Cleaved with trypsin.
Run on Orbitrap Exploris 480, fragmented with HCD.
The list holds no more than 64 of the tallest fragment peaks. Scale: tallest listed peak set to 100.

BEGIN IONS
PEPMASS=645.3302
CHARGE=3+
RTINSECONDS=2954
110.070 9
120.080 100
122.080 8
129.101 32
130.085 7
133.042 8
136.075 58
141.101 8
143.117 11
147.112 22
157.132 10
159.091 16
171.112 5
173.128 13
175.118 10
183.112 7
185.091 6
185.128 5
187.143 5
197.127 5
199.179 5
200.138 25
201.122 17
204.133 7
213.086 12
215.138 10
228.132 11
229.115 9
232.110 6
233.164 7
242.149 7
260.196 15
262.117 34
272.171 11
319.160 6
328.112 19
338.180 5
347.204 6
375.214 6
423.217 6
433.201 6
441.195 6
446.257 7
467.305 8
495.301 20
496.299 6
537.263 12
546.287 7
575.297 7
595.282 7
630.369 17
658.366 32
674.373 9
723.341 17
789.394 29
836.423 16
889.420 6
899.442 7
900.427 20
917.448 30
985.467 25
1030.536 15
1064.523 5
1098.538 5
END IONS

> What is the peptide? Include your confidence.
GRAPLYPDDILWNFEK - almost certain

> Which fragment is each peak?
  120.080 immonium F
  136.075 immonium Y
  129.101 y1-18
  658.366 b6
  985.467 b9
  147.112 y1
  495.301 b5
  328.112 int PDD
  723.341 y5
  630.369 a6
  159.091 immonium W
  836.423 y6
  537.263 y4
  467.305 a5
  130.085 y1-17
  441.195 int PDDI
  423.217 y3
  1064.523 y8
  1098.538 b10

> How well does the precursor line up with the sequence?
The m/z calculates to 645.3317, so the error is -2.4 ppm.

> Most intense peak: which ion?
m/z 120.080 is labelled immonium F, which refers to the immonium ion of phenylalanine.

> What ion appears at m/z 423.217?
The m/z 423.217 peak is y3, meaning the last 3 residues (FEK), charge 1+.